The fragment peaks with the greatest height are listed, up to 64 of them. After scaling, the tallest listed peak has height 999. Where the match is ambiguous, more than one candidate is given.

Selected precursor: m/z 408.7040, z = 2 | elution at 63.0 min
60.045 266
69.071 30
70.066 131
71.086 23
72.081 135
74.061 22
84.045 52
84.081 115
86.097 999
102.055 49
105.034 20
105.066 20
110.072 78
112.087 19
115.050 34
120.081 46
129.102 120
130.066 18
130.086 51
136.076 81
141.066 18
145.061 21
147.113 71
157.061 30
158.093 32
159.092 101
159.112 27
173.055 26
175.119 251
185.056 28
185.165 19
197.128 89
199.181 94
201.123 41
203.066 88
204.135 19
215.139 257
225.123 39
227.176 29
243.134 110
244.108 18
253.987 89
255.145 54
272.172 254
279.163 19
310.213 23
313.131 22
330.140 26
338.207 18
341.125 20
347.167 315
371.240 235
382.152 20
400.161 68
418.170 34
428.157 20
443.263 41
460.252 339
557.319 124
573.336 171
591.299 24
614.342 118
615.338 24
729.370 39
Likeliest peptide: SN(+0.98)GWVPR (confident)
PTMs: deamidation on N2
Chemical formula: C36H53N11O11
Calculated monoisotopic mass: 815.3926 Da
Precursor mass error: +1.0 ppm
Share of listed intensity explained: 33%
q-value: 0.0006
Measured neutral mass: 815.393 Da
Stretches of unproven order: none
Identified fragments: a1 = 60.045; P immonium = 70.066; V immonium = 72.081; R-NH3 immonium = 112.087; y1-NH3 = 158.093; W immonium = 159.092; y1 = 175.119; b2-H2O = 185.056; b2 = 203.066; y2-NH3 = 255.145; y2 = 272.172; y4²⁺ = 279.163; y3 = 371.240; b4-H2O = 428.157; y4 = 557.319; y5 = 614.342; y6 = 729.370

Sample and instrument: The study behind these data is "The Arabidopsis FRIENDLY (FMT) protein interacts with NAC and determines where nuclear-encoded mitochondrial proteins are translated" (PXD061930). The analysed material came from Arabidopsis thaliana. Sample conditions: material: seedlings; time: 8 days growth, 6 h biotin labelling; medium: liquid medium; extract: streptavidin-purified biotinylated proteins, on-bead trypsin digest. Proteins were digested with trypsin. The experiment used Q Exactive Plus as its mass spectrometer.